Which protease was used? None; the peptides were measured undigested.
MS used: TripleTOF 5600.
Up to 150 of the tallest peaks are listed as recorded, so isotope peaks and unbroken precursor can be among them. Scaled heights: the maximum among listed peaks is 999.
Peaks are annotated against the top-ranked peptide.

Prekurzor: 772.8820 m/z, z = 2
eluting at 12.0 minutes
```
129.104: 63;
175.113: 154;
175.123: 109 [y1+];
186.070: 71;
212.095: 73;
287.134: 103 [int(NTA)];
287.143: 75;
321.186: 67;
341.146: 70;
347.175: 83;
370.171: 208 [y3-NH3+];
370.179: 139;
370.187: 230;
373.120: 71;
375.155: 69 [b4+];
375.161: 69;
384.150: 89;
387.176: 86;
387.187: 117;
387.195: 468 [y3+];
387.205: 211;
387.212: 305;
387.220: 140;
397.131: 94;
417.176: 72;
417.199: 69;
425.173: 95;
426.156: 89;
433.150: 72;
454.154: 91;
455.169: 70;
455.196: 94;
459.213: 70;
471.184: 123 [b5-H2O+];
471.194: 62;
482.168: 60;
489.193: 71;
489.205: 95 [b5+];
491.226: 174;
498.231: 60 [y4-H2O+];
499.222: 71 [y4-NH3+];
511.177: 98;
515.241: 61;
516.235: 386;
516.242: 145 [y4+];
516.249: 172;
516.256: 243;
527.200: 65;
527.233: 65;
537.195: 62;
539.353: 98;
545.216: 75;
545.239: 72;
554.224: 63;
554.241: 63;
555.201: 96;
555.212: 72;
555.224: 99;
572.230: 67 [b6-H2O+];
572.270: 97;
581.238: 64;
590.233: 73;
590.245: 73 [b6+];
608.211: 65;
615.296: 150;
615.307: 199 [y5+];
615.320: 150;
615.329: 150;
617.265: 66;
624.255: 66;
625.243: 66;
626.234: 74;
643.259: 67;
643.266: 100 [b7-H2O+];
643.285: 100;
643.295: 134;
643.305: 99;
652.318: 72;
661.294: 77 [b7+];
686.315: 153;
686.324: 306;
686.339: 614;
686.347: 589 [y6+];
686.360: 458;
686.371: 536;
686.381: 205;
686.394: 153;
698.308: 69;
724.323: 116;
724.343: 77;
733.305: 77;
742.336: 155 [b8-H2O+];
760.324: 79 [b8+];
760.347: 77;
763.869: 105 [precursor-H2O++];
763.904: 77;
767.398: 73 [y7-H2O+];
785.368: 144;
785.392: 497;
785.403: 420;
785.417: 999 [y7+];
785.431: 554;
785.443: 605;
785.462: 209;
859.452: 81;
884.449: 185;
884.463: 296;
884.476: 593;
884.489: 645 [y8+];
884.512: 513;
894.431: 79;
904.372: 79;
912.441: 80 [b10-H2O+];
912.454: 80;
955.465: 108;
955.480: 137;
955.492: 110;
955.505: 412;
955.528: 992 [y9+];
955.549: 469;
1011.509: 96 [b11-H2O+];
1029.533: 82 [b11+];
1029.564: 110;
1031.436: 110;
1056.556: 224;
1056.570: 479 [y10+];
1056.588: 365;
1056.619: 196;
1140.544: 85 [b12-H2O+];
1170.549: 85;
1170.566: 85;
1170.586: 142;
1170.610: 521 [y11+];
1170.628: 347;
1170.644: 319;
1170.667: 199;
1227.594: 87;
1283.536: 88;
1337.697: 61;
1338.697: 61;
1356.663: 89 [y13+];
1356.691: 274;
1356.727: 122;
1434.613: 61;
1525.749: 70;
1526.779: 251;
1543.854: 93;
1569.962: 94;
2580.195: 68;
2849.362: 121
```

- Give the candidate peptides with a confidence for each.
  TSGENTAVVAVEPDR - confident

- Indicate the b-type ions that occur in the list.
  b4, b5, b6, b7, b8 and b11.